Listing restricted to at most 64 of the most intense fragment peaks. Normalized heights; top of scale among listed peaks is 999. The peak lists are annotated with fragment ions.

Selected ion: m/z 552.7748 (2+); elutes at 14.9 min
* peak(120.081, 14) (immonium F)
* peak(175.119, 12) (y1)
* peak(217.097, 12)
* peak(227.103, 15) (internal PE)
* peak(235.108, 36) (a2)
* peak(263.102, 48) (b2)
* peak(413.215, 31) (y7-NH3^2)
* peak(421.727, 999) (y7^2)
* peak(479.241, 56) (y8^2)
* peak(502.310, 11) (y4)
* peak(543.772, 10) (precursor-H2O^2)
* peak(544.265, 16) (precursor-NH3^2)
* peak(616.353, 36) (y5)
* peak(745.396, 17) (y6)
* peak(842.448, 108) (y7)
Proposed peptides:
#1 FDPENAQKR - very high, 99%
Modifications: none; Formula: C47H73N15O16; Matched intensity: 99%; Backbone bonds with an ion: 6 of 8; Observed mass: 1103.535 Da; Stretches of unproven order: A6-K8

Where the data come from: Recorded for this sample: run type: standard. Fragmentation method: HCD. The sample consists of synthetic peptides.